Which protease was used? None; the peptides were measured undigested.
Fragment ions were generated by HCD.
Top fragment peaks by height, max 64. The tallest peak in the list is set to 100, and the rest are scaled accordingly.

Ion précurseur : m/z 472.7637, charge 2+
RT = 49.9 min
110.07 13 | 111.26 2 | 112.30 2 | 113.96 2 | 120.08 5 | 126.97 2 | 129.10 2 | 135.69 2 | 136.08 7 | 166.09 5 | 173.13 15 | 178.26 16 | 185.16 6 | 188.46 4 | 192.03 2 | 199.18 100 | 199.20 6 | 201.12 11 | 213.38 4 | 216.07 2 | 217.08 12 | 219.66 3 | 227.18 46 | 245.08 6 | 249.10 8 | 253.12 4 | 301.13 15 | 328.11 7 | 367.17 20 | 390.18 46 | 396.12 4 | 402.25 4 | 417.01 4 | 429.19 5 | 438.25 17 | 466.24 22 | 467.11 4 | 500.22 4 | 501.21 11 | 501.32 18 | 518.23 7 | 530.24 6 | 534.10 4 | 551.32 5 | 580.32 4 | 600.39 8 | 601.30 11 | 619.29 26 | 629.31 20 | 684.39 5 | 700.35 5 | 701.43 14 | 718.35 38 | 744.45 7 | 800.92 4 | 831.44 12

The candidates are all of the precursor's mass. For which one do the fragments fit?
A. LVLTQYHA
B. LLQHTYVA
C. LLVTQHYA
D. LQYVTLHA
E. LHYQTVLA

Answer: C
In terms of matched b and y ions, the counts are 4 for A, 3 for B, 7 for C, 1 for D and 1 for E.

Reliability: firm
Peak identities:
199.18	a2
390.18	y3
227.18	b2
718.35	y6
619.29	y5
466.24	internal VTQH
367.17	internal TQH
301.13	internal HY
173.13	internal VT-CO
110.07	immonium H
831.44	y7
501.21	y4-NH3
201.12	internal VT
518.23	y4
136.08	immonium Y
530.24	internal TQHY
429.19	internal QHY
700.35	y6-H2O
253.12	y2
500.22	y4-H2O